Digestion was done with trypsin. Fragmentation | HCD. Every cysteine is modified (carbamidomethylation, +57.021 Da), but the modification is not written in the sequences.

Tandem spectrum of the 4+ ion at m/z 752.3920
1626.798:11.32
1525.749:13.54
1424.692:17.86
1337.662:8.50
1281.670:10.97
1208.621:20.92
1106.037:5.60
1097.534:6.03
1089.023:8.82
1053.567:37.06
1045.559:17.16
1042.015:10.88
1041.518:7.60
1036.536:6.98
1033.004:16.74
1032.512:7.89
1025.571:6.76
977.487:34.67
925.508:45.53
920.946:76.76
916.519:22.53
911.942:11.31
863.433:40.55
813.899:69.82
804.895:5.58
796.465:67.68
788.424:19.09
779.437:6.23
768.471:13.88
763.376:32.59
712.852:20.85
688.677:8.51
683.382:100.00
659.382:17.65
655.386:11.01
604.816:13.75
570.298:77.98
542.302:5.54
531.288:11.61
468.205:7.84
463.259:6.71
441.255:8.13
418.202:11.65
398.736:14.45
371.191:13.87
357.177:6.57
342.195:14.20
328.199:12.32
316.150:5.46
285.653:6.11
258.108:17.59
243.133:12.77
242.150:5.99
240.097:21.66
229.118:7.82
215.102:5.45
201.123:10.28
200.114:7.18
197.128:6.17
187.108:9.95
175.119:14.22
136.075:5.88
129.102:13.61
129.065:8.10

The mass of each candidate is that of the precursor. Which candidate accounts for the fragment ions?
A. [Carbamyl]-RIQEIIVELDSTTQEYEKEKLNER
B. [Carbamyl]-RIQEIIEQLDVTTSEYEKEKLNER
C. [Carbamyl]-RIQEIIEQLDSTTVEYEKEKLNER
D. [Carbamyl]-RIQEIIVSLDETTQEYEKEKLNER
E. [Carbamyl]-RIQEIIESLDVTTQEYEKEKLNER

B ([Carbamyl]-RIQEIIEQLDVTTSEYEKEKLNER).

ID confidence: near certain, 99%
Annotation: 175.119 (y1 +R); 418.202 (y3 +NE); 531.288 (y4 +L); 659.382 (y5 +K); 788.424 (y6 +E); 916.519 (y7 +K); 1045.559 (y8 +E); 1208.621 (y9 +Y); 604.816 (y9++); 1337.662 (y10 +E); 1424.692 (y11 +S); 712.852 (y11++); 1525.749 (y12 +T); 763.376 (y12++); 1626.798 (y13 +T); 813.899 (y13++); 863.433 (y14++ +V); 920.946 (y15++ +D); 977.487 (y16++ +L); 1041.518 (y17++ +Q); 1106.037 (y18++ +E); 200.114 (b1 +[Carbamyl]-R); 441.255 (b3 +IQ); 570.298 (b4 +E); 285.653 (b4++); 683.382 (b5 +I); 342.195 (b5++); 796.465 (b6 +I); 398.736 (b6++); 925.508 (b7 +E); 463.259 (b7++); 1053.567 (b8 +Q); 1281.670 (b10 +LD); 804.895 (y13-H2O++); 911.942 (y15-H2O++); 1032.512 (y17-H2O++); 1033.004 (y17-NH3++); 1097.534 (y18-NH3++); 779.437 (b6-NH3); 1036.536 (b8-NH3); 542.302 (a4); 655.386 (a5); 768.471 (a6); 1025.571 (a8); 187.108 (internal DV-CO); 201.123 (internal VT); 215.102 (internal DV); 229.118 (internal LD); 240.097 (internal QE-H2O); 242.150 (internal IQ); 243.133 (internal EI); 258.108 (internal QE); 316.150 (internal DVT); 357.177 (internal QLD); 371.191 (internal IQE); 136.075 (immonium Y); 1042.015 (y17++ 13C)